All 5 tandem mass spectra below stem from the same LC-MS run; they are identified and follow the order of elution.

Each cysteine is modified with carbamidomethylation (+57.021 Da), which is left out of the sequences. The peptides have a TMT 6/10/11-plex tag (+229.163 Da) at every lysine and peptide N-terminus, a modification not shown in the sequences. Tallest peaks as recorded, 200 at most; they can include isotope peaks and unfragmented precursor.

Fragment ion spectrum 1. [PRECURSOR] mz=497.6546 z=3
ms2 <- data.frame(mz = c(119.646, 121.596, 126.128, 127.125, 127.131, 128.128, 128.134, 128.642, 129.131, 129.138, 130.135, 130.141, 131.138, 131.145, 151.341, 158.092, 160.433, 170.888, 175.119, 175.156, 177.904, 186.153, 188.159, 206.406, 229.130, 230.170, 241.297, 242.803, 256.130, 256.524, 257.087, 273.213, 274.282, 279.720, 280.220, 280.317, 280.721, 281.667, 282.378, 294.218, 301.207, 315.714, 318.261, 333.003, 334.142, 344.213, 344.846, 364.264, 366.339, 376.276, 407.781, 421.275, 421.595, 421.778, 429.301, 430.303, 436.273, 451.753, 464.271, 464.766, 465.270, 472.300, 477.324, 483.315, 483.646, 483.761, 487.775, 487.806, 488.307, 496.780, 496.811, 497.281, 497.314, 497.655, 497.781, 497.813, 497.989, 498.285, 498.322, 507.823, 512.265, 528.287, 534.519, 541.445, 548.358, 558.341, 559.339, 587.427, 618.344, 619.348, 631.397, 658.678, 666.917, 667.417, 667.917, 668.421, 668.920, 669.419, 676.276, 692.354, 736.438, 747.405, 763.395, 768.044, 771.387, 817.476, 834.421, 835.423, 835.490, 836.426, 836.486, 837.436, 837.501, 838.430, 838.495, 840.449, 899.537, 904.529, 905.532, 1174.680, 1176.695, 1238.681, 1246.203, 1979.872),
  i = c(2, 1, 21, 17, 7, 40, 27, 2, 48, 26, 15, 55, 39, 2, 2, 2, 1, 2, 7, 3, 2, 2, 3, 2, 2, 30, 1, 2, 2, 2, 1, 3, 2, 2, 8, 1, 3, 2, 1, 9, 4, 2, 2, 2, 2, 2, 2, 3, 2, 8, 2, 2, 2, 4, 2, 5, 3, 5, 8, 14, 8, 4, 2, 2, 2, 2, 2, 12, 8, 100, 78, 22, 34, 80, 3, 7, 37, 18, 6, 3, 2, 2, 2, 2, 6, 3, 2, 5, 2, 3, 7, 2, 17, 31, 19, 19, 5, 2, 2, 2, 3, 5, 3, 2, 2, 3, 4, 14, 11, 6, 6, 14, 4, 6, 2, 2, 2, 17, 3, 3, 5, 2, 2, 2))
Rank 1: KPASTATK 0.99
Neutral mass: 1489.942 Da
Peak labels:
- y1 +K, 376.28
- y2 +T, 477.32
- y3 +A, 548.36
- y5 +ST, 736.44
- y7 +PA, 904.53
- b1 +K, 587.43
- b1++, 294.22
- b4++ +PAS, 421.78
- b5++ +T, 472.30
- b6++ +A, 507.82
- b7++ +T, 558.34
- y4-H2O, 631.40
- precursor+++, 497.66
- cleaved tag, 230.17
- reporter ion, 126.13
- reporter ion, 127.13
- reporter ion, 127.13
- reporter ion, 128.13
- reporter ion, 128.13
- reporter ion, 129.13
- reporter ion, 129.14
- reporter ion, 130.14
- reporter ion, 130.14
- reporter ion, 131.14
- reporter ion, 131.15
- precursor+++ 13C, 497.99
- precursor+++ 13C2, 498.32
- y7 13C, 905.53

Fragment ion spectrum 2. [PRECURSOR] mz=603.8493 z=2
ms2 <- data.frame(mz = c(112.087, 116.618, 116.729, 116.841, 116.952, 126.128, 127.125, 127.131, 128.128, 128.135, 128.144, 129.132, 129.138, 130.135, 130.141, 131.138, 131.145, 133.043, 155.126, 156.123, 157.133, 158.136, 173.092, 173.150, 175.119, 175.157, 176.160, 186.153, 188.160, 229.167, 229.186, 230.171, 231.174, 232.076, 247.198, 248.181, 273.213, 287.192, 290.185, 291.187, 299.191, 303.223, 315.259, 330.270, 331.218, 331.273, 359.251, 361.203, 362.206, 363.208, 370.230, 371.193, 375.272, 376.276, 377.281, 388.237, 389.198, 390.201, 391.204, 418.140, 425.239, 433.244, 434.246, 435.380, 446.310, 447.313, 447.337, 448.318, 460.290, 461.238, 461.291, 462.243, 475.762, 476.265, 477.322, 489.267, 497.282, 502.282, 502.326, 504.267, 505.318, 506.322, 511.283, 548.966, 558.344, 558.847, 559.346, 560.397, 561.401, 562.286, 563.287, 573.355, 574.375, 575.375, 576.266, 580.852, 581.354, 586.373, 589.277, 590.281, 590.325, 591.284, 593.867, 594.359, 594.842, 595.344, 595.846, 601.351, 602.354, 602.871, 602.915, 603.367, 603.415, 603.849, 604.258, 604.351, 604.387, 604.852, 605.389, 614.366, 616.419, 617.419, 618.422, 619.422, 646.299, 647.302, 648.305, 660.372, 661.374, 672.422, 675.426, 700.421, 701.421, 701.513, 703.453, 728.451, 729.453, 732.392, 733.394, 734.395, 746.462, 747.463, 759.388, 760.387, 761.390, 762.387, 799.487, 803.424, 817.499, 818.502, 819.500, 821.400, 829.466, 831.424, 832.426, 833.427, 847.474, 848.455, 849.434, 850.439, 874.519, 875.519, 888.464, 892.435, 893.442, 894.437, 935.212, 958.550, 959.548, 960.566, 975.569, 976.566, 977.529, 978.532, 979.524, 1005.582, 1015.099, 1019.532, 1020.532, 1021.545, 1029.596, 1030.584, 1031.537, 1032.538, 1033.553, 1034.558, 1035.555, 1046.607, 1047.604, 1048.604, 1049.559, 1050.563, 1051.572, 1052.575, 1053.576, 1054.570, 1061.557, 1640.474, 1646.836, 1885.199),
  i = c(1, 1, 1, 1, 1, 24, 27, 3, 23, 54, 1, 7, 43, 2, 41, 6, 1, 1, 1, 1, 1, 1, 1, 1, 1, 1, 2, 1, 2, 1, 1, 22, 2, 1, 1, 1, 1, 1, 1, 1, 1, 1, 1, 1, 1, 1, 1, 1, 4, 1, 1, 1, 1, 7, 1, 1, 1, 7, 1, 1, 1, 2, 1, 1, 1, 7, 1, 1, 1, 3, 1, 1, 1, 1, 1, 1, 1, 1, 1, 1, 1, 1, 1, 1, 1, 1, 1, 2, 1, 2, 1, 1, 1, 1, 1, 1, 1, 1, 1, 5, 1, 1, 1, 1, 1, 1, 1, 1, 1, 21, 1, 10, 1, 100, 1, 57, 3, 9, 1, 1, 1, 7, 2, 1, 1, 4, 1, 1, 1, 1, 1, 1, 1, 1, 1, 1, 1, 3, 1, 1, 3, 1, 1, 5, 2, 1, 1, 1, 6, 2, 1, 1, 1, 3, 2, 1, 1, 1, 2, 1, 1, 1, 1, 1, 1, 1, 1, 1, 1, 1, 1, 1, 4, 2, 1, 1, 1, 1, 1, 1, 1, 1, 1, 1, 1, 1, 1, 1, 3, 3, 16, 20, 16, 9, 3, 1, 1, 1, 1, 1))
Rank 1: CAEGIAK 0.99
Neutral mass: 1205.684 Da
Peak labels:
- y1 +K, 376.28
- y2 +A, 447.31
- y3 +I, 560.40
- y4 +G, 617.42
- y5 +E, 746.46
- y6 +A, 817.50
- b1 +C, 390.20
- b2 +A, 461.24
- b3 +E, 590.28
- b4 +G, 647.30
- b5 +I, 760.39
- b6 +A, 831.42
- y1-NH3, 359.25
- y5-H2O, 728.45
- y6-H2O, 799.49
- a1, 362.21
- a2, 433.24
- a3, 562.29
- a5, 732.39
- a6, 803.42
- precursor-H2O++, 594.84
- precursor++, 603.85
- AEGI internal, 371.19
- imm(C(cam)), 133.04
- cleaved tag, 230.17
- reporter ion, 126.13
- reporter ion, 127.13
- reporter ion, 127.13
- reporter ion, 128.13
- reporter ion, 128.14
- reporter ion, 129.13
- reporter ion, 129.14
- reporter ion, 130.14
- reporter ion, 130.14
- reporter ion, 131.14
- reporter ion, 131.15
- cleaved tag 13C, 231.17
- a1 13C, 363.21
- y1 13C, 377.28
- b1 13C, 391.20
- a2 13C, 434.25
- y2 13C, 448.32
- b2 13C, 462.24
- y3 13C, 561.40
- a3 13C, 563.29
- b3 13C, 591.28
- precursor-H2O++ 13C, 595.34
- precursor-H2O++ 13C2, 595.85
- precursor++ 13C, 604.35
- precursor++ 13C2, 604.85
- y4 13C, 618.42
- y4 13C2, 619.42
- b4 13C, 648.31
- y5-H2O 13C, 729.45
- a5 13C, 733.39
- a5 13C2, 734.40
- y5 13C, 747.46
- b5 13C, 761.39
- b5 13C2, 762.39
- y6 13C, 818.50
- y6 13C2, 819.50
- b6 13C, 832.43
- b6 13C2, 833.43

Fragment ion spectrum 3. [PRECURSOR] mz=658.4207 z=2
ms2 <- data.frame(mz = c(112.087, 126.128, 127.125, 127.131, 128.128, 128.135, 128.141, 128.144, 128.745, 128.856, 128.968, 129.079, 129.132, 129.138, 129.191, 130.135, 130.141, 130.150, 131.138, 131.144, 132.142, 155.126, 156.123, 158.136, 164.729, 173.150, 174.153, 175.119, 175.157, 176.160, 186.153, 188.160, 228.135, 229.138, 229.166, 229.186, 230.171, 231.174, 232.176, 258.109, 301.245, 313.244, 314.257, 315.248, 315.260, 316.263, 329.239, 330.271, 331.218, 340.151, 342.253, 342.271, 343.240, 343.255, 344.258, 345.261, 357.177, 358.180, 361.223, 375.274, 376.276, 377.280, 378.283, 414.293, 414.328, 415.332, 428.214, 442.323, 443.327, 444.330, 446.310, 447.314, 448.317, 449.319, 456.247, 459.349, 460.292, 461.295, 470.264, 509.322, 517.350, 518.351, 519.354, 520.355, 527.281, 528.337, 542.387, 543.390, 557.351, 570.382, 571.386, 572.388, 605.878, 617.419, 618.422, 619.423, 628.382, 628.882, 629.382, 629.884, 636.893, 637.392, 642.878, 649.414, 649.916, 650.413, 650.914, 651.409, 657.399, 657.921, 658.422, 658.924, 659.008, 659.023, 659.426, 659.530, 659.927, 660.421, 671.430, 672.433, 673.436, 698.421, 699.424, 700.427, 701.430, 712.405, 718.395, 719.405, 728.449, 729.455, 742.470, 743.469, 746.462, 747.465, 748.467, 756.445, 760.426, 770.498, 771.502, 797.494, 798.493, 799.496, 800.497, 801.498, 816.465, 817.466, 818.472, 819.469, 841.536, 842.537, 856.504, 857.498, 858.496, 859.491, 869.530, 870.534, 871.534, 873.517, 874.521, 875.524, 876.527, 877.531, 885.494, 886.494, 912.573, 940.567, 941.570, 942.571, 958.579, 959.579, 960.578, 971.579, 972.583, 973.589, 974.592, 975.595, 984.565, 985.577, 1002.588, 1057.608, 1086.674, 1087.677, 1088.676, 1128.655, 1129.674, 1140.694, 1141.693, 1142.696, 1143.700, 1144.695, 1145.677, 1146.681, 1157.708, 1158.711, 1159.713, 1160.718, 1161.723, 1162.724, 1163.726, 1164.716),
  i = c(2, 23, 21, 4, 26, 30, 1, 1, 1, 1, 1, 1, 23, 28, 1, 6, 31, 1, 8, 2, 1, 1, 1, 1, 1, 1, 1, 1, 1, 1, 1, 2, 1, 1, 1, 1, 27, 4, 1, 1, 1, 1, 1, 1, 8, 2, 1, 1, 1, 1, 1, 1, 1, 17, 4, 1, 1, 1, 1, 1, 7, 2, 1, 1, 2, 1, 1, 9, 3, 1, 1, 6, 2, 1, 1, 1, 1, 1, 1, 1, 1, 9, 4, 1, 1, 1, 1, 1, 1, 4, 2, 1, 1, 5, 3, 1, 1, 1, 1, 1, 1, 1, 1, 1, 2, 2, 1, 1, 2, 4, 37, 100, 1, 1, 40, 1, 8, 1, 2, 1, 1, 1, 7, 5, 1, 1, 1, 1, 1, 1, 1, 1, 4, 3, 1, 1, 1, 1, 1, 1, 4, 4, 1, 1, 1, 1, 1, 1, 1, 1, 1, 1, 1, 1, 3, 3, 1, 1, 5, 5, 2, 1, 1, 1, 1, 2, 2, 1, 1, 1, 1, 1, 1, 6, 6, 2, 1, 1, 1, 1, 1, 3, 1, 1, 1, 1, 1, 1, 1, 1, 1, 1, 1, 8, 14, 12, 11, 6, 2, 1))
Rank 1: LVQEVAAK 0.99
Neutral mass: 1314.827 Da
Peak labels:
- y1 +K, 376.28
- y2 +A, 447.31
- y3 +A, 518.35
- y4 +V, 617.42
- y5 +E, 746.46
- y6 +Q, 874.52
- y7 +V, 973.59
- b1 +L, 343.26
- b2 +V, 442.32
- b3 +Q, 570.38
- b4 +E, 699.42
- b5 +V, 798.49
- b6 +A, 869.53
- b7 +A, 940.57
- y5-H2O, 728.45
- y6-H2O, 856.50
- y6-NH3, 857.50
- a1, 315.26
- a2, 414.33
- a3, 542.39
- a4, 671.43
- a5, 770.50
- a6, 841.54
- a7, 912.57
- precursor-H2O++, 649.41
- precursor++, 658.42
- VQ internal, 228.14
- QE internal, 258.11
- VQE internal, 357.18
- QEVA internal, 428.21
- VQEV internal, 456.25
- cleaved tag, 230.17
- reporter ion, 126.13
- reporter ion, 127.13
- reporter ion, 127.13
- reporter ion, 128.13
- reporter ion, 128.14
- reporter ion, 128.14
- reporter ion, 129.13
- reporter ion, 129.14
- reporter ion, 130.14
- reporter ion, 130.14
- reporter ion, 131.14
- reporter ion, 131.14
- reporter ion 13C, 132.14
- VQ internal 13C, 229.14
- cleaved tag 13C, 231.17
- cleaved tag 13C2, 232.18
- a1 13C, 316.26
- b1 13C, 344.26
- b1 13C2, 345.26
- VQE internal 13C, 358.18
- y1 13C, 377.28
- y1 13C2, 378.28
- a2 13C, 415.33
- b2 13C, 443.33
- b2 13C2, 444.33
- y2 13C, 448.32
- y2 13C2, 449.32
- y3 13C, 519.35
- y3 13C2, 520.36
- a3 13C, 543.39
- b3 13C, 571.39
- b3 13C2, 572.39
- y4 13C, 618.42
- y4 13C2, 619.42
- a4 13C, 672.43
- a4 13C2, 673.44
- b4 13C, 700.43
- b4 13C2, 701.43
- y5-H2O 13C, 729.46
- y5 13C, 747.47
- y5 13C2, 748.47
- a5 13C, 771.50
- b5 13C, 799.50
- b5 13C2, 800.50
- b5 13C3, 801.50
- a6 13C, 842.54
- y6-NH3 13C, 858.50
- y6-NH3 13C2, 859.49
- b6 13C, 870.53
- b6 13C2, 871.53
- y6 13C, 875.52
- y6 13C2, 876.53
- y6 13C3, 877.53
- b7 13C, 941.57
- b7 13C2, 942.57
- y7 13C, 974.59
- y7 13C2, 975.60

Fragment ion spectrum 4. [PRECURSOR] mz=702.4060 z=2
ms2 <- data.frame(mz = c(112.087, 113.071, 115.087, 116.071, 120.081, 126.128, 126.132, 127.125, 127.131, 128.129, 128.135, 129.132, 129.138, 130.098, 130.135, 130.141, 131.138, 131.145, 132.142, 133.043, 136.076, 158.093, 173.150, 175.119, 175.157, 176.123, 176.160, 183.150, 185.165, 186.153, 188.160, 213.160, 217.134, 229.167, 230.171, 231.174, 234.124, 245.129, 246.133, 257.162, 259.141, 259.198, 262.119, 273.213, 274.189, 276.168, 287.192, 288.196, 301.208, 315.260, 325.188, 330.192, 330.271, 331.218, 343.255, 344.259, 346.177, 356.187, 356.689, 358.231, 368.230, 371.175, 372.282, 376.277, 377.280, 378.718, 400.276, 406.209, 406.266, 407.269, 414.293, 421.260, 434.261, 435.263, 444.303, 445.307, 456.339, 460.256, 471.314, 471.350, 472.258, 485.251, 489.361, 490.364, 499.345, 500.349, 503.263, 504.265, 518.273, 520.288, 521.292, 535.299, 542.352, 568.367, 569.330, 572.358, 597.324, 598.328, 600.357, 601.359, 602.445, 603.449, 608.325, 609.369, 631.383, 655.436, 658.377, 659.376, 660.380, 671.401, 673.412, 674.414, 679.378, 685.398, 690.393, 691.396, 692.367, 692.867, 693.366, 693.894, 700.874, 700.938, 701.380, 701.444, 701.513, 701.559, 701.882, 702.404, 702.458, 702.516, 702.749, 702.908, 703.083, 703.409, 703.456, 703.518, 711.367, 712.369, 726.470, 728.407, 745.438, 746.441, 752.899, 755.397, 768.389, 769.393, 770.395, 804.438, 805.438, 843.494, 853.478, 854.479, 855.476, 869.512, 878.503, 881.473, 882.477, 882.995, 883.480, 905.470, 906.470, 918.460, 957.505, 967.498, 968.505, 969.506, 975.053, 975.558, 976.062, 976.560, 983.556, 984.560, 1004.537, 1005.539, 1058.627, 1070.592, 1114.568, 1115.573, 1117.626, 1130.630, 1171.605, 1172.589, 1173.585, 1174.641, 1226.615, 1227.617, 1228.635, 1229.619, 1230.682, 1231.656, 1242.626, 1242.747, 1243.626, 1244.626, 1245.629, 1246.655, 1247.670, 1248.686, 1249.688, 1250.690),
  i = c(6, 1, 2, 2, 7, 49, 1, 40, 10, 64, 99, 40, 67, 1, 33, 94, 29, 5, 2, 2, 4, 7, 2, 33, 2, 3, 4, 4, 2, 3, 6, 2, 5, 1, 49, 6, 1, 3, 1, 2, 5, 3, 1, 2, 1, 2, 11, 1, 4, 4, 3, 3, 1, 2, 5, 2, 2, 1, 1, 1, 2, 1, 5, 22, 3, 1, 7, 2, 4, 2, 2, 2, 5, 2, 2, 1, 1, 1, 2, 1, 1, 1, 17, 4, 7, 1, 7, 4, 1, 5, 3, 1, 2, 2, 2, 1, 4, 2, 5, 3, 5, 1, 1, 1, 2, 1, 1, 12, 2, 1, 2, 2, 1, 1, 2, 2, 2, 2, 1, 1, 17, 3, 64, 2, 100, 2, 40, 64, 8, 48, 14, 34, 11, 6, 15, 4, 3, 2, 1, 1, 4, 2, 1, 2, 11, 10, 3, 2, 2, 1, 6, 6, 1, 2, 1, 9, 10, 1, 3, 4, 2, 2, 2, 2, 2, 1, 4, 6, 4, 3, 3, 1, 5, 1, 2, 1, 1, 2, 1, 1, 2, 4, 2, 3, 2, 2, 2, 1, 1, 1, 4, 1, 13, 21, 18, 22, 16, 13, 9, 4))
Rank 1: GIVCPINFVR 0.99
Neutral mass: 1402.797 Da
Peak labels:
- y1 +R, 175.12
- y2 +V, 274.19
- y3 +F, 421.26
- y4 +N, 535.30
- y6 +PI, 745.44
- y7 +C, 905.47
- y8 +V, 1004.54
- y9 +I, 1117.63
- b1 +G, 287.19
- b2 +I, 400.28
- b3 +V, 499.35
- b4 +C, 659.38
- b6 +PI, 869.51
- b7 +N, 983.56
- b8 +F, 1130.63
- y1-NH3, 158.09
- y2-NH3, 257.16
- y4-NH3, 518.27
- y6-NH3, 728.41
- a1, 259.20
- a2, 372.28
- a3, 471.35
- a4, 631.38
- precursor-NH3++, 693.89
- precursor++, 702.40
- PIN internal, 325.19
- CPI internal, 371.18
- PINF internal, 472.26
- imm(R-NH3), 112.09
- imm(F), 120.08
- imm(C(cam)), 133.04
- cleaved tag, 230.17
- reporter ion, 126.13
- reporter ion, 126.13
- reporter ion, 127.13
- reporter ion, 127.13
- reporter ion, 128.13
- reporter ion, 128.14
- reporter ion, 129.13
- reporter ion, 129.14
- reporter ion, 130.14
- reporter ion, 130.14
- reporter ion, 131.14
- reporter ion, 131.15
- reporter ion 13C, 132.14
- y1 13C, 176.12
- cleaved tag 13C, 231.17
- b1 13C, 288.20
- b3 13C, 500.35
- b4 13C, 660.38
- y6 13C, 746.44
- y7 13C, 906.47
- b7 13C, 984.56
- y8 13C, 1005.54

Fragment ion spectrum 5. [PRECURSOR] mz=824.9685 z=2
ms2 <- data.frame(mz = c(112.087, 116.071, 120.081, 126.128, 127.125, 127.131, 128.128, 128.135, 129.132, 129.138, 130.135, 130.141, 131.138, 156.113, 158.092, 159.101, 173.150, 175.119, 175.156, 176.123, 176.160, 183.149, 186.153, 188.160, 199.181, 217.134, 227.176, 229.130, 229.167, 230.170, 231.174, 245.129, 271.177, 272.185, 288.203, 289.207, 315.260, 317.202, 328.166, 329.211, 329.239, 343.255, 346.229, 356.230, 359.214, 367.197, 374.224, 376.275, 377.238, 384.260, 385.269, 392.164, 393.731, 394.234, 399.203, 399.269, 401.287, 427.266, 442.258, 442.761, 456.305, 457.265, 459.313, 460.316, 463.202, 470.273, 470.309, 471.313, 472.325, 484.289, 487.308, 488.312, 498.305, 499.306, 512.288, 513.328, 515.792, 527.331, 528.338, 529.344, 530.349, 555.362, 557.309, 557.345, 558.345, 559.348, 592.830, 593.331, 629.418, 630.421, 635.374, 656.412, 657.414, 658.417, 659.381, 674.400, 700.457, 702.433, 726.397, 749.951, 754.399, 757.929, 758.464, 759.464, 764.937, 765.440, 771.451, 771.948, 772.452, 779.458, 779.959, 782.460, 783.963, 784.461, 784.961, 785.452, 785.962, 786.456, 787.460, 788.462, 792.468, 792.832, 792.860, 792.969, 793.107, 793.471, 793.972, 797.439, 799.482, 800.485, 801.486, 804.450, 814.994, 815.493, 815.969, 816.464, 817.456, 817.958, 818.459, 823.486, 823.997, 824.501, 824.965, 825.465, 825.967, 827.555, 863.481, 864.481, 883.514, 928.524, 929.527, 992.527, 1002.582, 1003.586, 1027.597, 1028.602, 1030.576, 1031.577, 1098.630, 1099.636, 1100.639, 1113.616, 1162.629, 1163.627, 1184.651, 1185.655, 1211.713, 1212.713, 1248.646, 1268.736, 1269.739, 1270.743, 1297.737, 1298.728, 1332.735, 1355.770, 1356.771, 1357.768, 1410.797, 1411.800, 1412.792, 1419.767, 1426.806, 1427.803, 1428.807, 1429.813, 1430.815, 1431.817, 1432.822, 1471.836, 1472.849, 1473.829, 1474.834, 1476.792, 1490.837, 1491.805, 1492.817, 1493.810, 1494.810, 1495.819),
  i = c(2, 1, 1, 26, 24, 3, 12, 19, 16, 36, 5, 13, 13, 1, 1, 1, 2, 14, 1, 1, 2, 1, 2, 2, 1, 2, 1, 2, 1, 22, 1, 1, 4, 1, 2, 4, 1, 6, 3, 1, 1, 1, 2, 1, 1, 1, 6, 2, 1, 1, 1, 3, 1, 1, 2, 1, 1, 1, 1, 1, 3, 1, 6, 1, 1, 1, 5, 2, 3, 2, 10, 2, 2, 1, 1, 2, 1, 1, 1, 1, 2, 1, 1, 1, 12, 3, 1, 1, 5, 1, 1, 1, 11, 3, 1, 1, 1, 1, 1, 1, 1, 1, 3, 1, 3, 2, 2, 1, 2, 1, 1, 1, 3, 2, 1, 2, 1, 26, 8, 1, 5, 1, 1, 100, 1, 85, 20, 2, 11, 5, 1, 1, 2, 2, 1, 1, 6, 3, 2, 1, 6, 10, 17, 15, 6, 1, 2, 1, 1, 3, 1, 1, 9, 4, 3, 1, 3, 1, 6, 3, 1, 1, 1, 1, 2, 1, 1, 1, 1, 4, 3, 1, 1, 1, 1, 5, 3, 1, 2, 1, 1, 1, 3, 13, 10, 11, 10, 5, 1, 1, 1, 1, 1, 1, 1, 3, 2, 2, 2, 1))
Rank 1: SGLAVEPFM[Oxidation]AILR 0.99
Neutral mass: 1647.922 Da
Peak labels:
- y1 +R, 175.12
- y2 +L, 288.20
- y3 +I, 401.29
- y4 +A, 472.33
- y7 +PFM[Oxidation], 863.48
- y8 +E, 992.53
- y10 +AV, 1162.63
- y12 +GL, 1332.74
- b1 +S, 317.20
- b2 +G, 374.22
- b3 +L, 487.31
- b4 +A, 558.35
- b5 +V, 657.41
- b6 +E, 786.46
- b7 +P, 883.51
- b8 +F, 1030.58
- b10 +M[Oxidation]A, 1248.65
- y1-NH3, 158.09
- y2-NH3, 271.18
- y3-NH3, 384.26
- y5-CH4SO, 555.36
- y6-CH4SO, 702.43
- y7-CH4SO, 799.48
- y8-CH4SO, 928.52
- y9-CH4SO, 1027.60
- y10-CH4SO, 1098.63
- y11-CH4SO, 1211.71
- y12-CH4SO, 1268.74
- b9-CH4SO, 1113.62
- b10-CH4SO, 1184.65
- b11-CH4SO, 1297.74
- a1, 289.21
- a2, 346.23
- a3, 459.31
- a4, 530.35
- a5, 629.42
- a6, 758.46
- a8, 1002.58
- precursor-CH4SO++, 792.97
- precursor-H2O++, 815.97
- precursor++, 824.97
- PFM[Oxidation] internal, 392.16
- PFM[Oxidation]A internal, 463.20
- imm(R-NH3), 112.09
- imm(F), 120.08
- cleaved tag, 230.17
- reporter ion, 126.13
- reporter ion, 127.13
- reporter ion, 127.13
- reporter ion, 128.13
- reporter ion, 128.14
- reporter ion, 129.13
- reporter ion, 129.14
- reporter ion, 130.14
- reporter ion, 130.14
- reporter ion, 131.14
- y1 13C, 176.12
- cleaved tag 13C, 231.17
- y2-NH3 13C, 272.19
- a3 13C, 460.32
- b3 13C, 488.31
- b4 13C, 559.35
- a5 13C, 630.42
- b5 13C, 658.42
- a6 13C, 759.46
- b6 13C, 787.46
- b6 13C2, 788.46
- precursor-CH4SO++ 13C, 793.47
- precursor-CH4SO++ 13C2, 793.97
- y7-CH4SO 13C, 800.49
- y7-CH4SO 13C2, 801.49
- precursor-H2O++ 13C, 816.46
- precursor++ 13C, 825.47
- precursor++ 13C2, 825.97
- y7 13C, 864.48
- y8-CH4SO 13C, 929.53
- a8 13C, 1003.59
- y9-CH4SO 13C, 1028.60
- b8 13C, 1031.58
- y10-CH4SO 13C, 1099.64
- y10-CH4SO 13C2, 1100.64
- y10 13C, 1163.63
- b10-CH4SO 13C, 1185.66
- y11-CH4SO 13C, 1212.71
- y12-CH4SO 13C, 1269.74
- y12-CH4SO 13C2, 1270.74
- b11-CH4SO 13C, 1298.73

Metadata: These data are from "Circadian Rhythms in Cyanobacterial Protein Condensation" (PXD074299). Species of origin: Synechococcus elongatus PCC 7942 = FACHB-805. The study asks how the circadian clock controls glycogen metabolism in the cyanobacterium Synechococcus elongatus PCC 7942, focusing on rhythmic condensation of glycogen synthase GlgA. Cells collected at dawn and dusk were separated into insoluble pellet and soluble supernatant fractions, and their proteomes were compared by TMT-labelled quantitative proteomics. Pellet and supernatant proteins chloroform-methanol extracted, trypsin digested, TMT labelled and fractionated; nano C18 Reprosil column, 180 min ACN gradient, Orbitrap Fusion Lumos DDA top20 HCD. Recorded for this sample: strain: PCC 7942; time: dusk; extract: insoluble pellet fraction. Cleavage enzyme: trypsin. How were the spectra acquired? On Orbitrap Fusion Lumos, using HCD.